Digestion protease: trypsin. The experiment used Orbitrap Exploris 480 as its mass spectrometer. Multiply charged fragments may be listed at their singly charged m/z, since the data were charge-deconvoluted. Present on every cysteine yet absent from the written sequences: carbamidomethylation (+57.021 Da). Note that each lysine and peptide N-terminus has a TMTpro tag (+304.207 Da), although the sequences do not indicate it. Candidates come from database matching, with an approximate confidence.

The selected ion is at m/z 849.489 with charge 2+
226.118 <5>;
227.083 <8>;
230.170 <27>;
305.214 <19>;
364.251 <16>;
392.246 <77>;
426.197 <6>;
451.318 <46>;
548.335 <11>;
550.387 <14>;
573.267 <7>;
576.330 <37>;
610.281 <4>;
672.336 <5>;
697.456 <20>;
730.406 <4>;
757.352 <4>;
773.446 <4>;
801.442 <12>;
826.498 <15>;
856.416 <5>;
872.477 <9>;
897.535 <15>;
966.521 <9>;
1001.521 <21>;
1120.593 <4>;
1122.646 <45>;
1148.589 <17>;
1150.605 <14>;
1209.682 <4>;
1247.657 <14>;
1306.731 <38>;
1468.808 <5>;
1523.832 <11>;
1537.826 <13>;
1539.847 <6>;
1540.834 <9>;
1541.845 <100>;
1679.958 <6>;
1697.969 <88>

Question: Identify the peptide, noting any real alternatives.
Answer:
* SPSPGAAEFVK, probability 99%

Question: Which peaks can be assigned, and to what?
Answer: 1697.969: parent, 392.246: b1, 451.318: y1, 1122.646: y8, 1306.731: y10, 576.330: b3, 1001.521: b8, 697.456: y3, 305.214: cleaved tag, 1148.589: b9, 364.251: a1, 897.535: y5, 826.498: y4, 550.387: y2, 1247.657: b10, 801.442: b6, 548.335: a3, 872.477: b7, 573.267: PGAAEF internal, 426.197: PGAAE internal, 226.118: PGA internal, 1120.593: a9, 1209.682: y9, 730.406: b5, 773.446: a6

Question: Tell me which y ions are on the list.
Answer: y1, y2, y3, y4, y5, y8, y9 and y10.

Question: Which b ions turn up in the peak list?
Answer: b1, b3, b5, b6, b7, b8, b9 and b10.

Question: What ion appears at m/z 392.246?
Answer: m/z 392.246: b1, the first residue (S), charge 1+.